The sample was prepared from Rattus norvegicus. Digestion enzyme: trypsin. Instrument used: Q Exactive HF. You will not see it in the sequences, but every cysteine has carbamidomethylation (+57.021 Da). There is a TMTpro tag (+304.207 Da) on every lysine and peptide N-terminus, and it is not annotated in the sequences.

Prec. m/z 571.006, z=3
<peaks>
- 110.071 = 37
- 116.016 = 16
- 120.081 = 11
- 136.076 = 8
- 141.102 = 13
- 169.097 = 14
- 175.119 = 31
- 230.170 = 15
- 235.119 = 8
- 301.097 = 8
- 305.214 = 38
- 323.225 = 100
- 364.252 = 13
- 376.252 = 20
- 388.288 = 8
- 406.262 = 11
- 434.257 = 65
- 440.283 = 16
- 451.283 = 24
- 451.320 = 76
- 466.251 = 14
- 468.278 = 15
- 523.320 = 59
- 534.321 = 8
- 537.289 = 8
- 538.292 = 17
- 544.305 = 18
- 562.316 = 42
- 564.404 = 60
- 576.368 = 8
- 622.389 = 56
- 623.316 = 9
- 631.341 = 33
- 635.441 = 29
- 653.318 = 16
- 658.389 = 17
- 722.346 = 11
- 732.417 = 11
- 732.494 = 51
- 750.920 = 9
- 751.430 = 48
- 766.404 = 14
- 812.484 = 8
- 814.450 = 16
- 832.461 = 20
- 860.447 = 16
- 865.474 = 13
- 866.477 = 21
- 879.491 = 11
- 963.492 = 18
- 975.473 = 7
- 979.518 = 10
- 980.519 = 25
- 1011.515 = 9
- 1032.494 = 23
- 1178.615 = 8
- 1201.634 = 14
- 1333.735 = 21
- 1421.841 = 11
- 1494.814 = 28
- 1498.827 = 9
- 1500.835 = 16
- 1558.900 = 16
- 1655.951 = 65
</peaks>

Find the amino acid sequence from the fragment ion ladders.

Precursor m/z 571.006 at 3+ works out to 1709.996 Da neutral mass.

y fragments, read from the C-terminus, starting with one water and one proton (19.018):
y1 451.320: +432.302 = K(+304.21)
y2 564.404: +113.084 = L/I
y3 635.441: +71.037 = A
y4 732.494: +97.053 = P
From the final y ion to the full peptide (MH+): 978.51 = unidentified residues

b series read N-terminus first; origin at a proton (1.007):
b1 376.252: +375.245 = A with the terminal +304.21
b2 523.320: +147.068 = F
b3 622.389: +99.069 = V
b4 751.430: +129.041 = E
b5 865.474: +114.044 = N
b6 979.518: +114.044 = N

matched_peptide = AFVENNPAIK; calculated_mass = 1709.996 Da. The masses do not tell L from I, so that choice is not read from the ladders.

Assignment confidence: firm
Marked peaks:
immonium F 120.081
cleaved tag 305.214
b1 376.252
y1 451.320
b2 523.320
y2 564.404
b3 622.389
y3 635.441
y4 732.494
b4 751.430
b5 865.474
b6 979.518